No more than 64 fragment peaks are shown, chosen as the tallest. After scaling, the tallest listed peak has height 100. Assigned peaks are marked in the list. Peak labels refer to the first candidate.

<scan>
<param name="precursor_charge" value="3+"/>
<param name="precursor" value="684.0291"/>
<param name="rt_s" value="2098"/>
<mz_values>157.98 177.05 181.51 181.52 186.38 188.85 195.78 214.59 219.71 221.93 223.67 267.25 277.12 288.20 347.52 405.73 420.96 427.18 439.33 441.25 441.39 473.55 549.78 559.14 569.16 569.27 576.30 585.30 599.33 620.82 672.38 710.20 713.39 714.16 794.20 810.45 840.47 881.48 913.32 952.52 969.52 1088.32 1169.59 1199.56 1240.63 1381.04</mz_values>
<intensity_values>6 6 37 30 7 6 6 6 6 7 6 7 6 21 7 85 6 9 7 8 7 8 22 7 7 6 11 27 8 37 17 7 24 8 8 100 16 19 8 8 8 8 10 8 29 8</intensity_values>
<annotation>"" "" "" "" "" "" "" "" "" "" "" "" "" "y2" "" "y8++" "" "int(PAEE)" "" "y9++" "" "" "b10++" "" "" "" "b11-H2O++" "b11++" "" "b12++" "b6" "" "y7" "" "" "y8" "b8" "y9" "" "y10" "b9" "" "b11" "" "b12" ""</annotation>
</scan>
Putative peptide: LARYPAPAEEAAPPAAADLR
Estimated confidence: strong
Theoretical neutral mass: 2049.0643 Da
Precursor mass error: +0.6 ppm
Matched intensity: 64%
Protein: Flagellar associated protein (CHLRE_14g614850v5, A0A2K3CXH6)
Location: 1279-1298
Organism: Chlamydomonas reinhardtii
Neutral mass: 2049.065 Da
Residues the ladder does not order: L1-A6, P7-A8, P14-D18, L19-R20

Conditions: Organism: Chlamydomonas reinhardtii. Enzyme: trypsin. The mass spectrometer used for acquisition was Orbitrap Eclipse.